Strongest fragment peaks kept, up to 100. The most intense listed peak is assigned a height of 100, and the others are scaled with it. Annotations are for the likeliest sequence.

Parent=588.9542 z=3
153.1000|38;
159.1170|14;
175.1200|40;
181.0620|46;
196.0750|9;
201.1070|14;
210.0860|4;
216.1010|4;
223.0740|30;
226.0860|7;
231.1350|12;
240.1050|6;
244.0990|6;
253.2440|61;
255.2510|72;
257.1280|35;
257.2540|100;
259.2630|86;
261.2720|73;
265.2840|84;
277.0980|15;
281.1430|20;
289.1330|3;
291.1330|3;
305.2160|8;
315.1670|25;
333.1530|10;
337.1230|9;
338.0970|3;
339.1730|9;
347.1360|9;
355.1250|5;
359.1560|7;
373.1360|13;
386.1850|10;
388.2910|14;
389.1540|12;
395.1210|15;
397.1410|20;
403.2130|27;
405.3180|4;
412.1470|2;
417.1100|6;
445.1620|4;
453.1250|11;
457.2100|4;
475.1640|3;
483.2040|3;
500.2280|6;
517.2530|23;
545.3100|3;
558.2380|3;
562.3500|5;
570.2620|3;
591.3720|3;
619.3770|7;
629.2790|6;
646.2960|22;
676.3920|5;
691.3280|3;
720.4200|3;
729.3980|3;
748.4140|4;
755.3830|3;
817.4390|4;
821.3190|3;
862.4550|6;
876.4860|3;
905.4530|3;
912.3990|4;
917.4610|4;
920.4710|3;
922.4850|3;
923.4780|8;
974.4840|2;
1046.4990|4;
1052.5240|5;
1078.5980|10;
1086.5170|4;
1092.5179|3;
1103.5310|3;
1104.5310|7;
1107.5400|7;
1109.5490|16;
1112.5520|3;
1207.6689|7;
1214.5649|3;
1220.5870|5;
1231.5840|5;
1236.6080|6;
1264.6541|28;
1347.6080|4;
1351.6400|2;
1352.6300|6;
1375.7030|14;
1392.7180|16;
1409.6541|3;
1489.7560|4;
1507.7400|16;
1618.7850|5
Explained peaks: y1 175.1200, y3 403.2130, y4 517.2530, y5 646.2960, y6 1078.5980, y8 1264.6541, y9 1392.7180, y10 1507.7400, b3 373.1360, y2-NH3 289.1330, y3-NH3 386.1850, y4-NH3 500.2280, y5-NH3 629.2790, y9-NH3 1375.7030, y10-H2O 1489.7560, y11-NH3 1618.7850, b3-H2O 355.1250, b8-NH3 1231.5840, cleaved tag 305.2160
Sequences that fit:
1. (+42.01)-SQDQGEK(+304.21)ENPMR (confidence 99%)
Modified residues: acetylation on the N-terminus and a TMTpro tag on K7; Elemental formula: C65[13C]7H118N20[15N]2O27S; Monoisotopic mass: 1763.8433 Da; Error: -1.4 ppm; Backbone bonds with an ion: 8 of 11; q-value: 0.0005; Residues whose order the peaks leave open: S1-Q2, G5-E6, P10-M11

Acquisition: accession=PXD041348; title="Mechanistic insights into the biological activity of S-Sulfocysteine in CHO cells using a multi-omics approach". The sample derives from Cricetulus griseus. Recorded for this sample: run type: fraction series; strain: CHO-K1 GS; material: cells; extract: tryptic peptides, high pH reversed-phase fraction; fraction: fraction 1. Enzyme used for proteolysis: trypsin. Which instrument? timsTOF Pro.